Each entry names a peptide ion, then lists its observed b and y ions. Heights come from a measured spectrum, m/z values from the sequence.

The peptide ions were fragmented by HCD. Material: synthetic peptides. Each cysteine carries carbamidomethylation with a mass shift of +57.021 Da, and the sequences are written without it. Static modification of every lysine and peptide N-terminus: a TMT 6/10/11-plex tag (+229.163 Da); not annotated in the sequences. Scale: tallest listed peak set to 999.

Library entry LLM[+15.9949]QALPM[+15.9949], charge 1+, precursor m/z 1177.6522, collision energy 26
263.106 40 y2
343.254 30 b1
376.190 10 y3
456.338 50 b2
603.374 40 b3
731.432 60 b4
802.469 240 b5
915.553 999 b6
1012.606 20 b7

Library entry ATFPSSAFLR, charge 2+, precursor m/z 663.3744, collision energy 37
175.119 869 y1
288.203 90 y2
301.207 529 b1
389.216 10 y7++
402.255 619 b2
435.271 60 y3
506.309 90 y4
549.323 989 b3
593.341 90 y5
646.376 30 b4
680.373 90 y6
733.408 160 b5
777.425 999 y7
820.440 440 b6
891.477 909 b7
924.494 470 y8
1025.542 789 y9
1038.546 569 b8
1151.630 320 b9

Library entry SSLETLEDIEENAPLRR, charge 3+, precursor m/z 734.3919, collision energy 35
175.119 589 y1
271.182 140 y4++
306.701 110 y5++
317.202 130 b1
331.220 20 y2
363.722 300 y6++
404.234 180 b2
428.243 320 y7++
492.765 90 y8++
517.318 270 b3
541.357 130 y4
549.307 899 y9++
606.820 170 y10++
612.394 60 y5
646.361 729 b4
671.341 30 y11++
726.437 90 y6
727.884 60 y12++
747.409 809 b5
778.407 150 y13++
842.929 40 y14++
855.480 90 y7
860.493 280 b6
899.471 60 y15++
942.987 100 y16++
984.522 100 y8
989.535 220 b7
1014.028 260 b16++
1097.606 90 y9
1104.562 999 b8
1212.633 40 y10
1217.646 100 b9
1341.676 30 y11
1346.689 80 b10
1454.760 20 y12
1475.731 50 b11
1589.774 30 b12
1660.812 20 b13

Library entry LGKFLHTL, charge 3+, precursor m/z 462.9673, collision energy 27
132.102 30 y1
233.150 240 y2
370.208 60 y3
379.270 40 b3++
452.805 190 b4++
509.347 999 b5++
577.876 549 b6++
628.400 20 b7++

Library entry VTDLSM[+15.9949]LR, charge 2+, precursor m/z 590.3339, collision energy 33
175.119 333 y1
329.239 333 b1
545.313 999 b3
635.354 333 y5

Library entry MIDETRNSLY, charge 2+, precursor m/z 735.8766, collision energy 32
182.081 70 y1
295.165 70 y2
361.211 420 b1
474.295 180 b2
488.260 250 b6++
545.282 130 b7++
588.798 350 b8++
589.322 999 b3
645.340 470 b9++
718.364 739 b4
753.389 759 y6
819.412 180 b5
882.432 949 y7
997.458 330 y8
1110.543 509 y9

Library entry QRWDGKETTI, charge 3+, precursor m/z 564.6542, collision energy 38
132.102 70 y1
233.150 180 y2
257.669 130 b2++
350.708 20 b3++
358.229 60 b1
408.222 999 b4++
436.732 20 b5++
514.330 30 b2
589.816 20 y8++
667.867 30 y9++
679.883 40 b7++
780.930 20 b9++
815.436 70 b4
872.458 30 b5
877.519 280 y6
992.546 30 y7
1178.625 30 y8

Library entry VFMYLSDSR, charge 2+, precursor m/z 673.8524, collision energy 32
175.119 70 y1
262.151 999 y2
329.239 170 b1
377.178 10 y3
464.210 10 y4
476.307 90 b2
577.294 20 y5
607.348 110 b3
740.357 30 y6
770.411 120 b4
871.398 30 y7
883.495 70 b5
970.527 30 b6
1018.466 120 y8
1085.554 310 b7
1172.586 20 b8